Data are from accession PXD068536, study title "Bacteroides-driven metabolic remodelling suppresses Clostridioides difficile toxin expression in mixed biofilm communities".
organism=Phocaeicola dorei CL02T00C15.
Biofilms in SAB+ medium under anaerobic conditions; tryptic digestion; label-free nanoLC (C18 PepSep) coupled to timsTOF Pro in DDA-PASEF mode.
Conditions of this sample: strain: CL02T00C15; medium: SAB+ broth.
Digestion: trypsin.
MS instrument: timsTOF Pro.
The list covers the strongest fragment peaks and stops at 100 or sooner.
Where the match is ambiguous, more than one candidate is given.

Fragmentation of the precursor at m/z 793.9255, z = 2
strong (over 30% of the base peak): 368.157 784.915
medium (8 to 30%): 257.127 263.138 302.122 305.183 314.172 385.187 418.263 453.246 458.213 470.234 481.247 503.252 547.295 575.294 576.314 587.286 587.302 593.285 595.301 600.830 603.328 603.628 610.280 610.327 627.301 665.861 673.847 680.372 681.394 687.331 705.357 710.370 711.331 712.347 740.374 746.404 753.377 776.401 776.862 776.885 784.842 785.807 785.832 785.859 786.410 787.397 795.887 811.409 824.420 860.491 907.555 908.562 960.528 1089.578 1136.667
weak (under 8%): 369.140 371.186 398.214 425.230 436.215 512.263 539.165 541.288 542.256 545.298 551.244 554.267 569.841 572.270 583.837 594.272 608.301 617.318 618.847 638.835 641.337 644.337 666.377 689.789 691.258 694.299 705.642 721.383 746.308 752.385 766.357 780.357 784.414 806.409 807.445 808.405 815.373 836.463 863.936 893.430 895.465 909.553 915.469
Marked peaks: b2 at 257.13; y3 at 305.18; internal AEL at 314.17; b3-17 at 368.16; b3 at 385.19; y4 at 418.26; b4-17 at 481.25; y10^2 at 545.30; b5-17 at 610.28; b5 at 627.30; y12^2 at 665.86; b6-17 at 711.33; y13-17^2 at 721.38; y7 at 746.40; precursor-18^2 at 784.92; b7-17 at 824.42; y9 at 960.53; y10 at 1089.58
Interpretation: QQQIETLQAELASK
Probability: 99%
Modified residues: none | Bond coverage: 7 of 13 | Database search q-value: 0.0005 | Order taken from the database: T6-L7, Q8-E10, A12-K14